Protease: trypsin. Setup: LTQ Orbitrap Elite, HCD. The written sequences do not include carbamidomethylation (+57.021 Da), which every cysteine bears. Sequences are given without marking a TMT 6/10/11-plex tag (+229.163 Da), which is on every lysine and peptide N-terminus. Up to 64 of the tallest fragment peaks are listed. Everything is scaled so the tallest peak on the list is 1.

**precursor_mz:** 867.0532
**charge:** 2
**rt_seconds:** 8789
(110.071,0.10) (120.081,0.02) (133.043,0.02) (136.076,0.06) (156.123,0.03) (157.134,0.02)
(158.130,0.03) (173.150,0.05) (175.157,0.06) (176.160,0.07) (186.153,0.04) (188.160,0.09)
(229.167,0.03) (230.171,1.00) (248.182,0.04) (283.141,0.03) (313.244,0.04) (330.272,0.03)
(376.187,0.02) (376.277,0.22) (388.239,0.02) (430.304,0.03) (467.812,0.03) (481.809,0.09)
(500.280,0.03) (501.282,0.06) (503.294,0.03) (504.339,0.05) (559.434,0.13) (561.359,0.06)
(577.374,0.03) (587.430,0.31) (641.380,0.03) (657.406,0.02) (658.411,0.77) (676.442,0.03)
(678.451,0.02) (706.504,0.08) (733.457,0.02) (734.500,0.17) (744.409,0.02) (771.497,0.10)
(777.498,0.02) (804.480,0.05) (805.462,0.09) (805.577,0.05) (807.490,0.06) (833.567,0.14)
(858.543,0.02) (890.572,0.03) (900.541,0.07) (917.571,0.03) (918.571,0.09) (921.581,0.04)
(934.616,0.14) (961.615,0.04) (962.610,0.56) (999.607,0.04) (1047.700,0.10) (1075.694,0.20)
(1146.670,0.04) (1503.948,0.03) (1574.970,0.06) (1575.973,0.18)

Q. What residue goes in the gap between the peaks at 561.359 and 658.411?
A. The distance between the peaks is 97.052, which fits the residue mass of proline (P), 97.053.

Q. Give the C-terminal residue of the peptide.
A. Lysine, i.e. K.

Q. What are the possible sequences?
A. KFVEIPGQK (confidence 99%)

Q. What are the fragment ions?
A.
y1 376.277
y2 504.339
y3 561.359
y4 658.411
y5 771.497
y6 900.541
y7 999.607
y8 1146.670
b1 587.430
b2 734.500
b3 833.567
b4 962.610
b4(2+) 481.809
b5 1075.694
y4-NH3 641.380
a1 559.434
a2 706.504
a3 805.577
a4 934.616
a5 1047.700
prec-NH3(2+) 858.543
internal PGQ 283.141
internal FVE 376.187
immonium F 120.081
intact tag 230.171

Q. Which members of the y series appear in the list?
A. y1, y2, y3, y4, y5, y6, y7 and y8.

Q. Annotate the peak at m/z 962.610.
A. The ion b4 accounts for m/z 962.610: the first 4 residues (KFVE), charge 1+.